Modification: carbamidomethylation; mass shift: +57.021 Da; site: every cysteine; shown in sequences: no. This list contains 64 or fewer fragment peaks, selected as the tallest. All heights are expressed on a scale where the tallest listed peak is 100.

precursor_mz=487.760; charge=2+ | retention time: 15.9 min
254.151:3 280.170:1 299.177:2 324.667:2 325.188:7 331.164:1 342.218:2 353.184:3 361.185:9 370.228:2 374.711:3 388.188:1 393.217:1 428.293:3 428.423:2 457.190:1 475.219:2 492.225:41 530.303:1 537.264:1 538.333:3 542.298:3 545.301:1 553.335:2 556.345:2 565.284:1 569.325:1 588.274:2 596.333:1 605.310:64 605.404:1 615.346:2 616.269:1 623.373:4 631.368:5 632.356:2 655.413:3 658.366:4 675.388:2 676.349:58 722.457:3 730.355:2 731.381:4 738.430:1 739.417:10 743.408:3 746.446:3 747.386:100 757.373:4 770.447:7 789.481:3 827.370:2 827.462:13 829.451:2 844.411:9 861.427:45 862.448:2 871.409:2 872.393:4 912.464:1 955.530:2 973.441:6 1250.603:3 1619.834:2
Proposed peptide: LNAAIMGER (prob. 0.99)
Modified residues: none
Formula: C40H71N13O13S
Calculated monoisotopic mass: 973.5015 Da
Matched intensity: 68%
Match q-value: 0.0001
Measured neutral mass: 973.505 Da
Peaks accounted for: 299.18 b3; 353.18 b4-NH3; 361.19 y3; 492.23 y4; 605.31 y5; 676.35 y6; 730.36 y7-NH3; 747.39 y7; 844.41 y8-NH3; 861.43 y8

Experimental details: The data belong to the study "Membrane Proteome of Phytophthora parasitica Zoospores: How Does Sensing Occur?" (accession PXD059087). Sample species: Phytophthora nicotianae. Digestion enzyme: trypsin. Acquired on timsTOF Pro.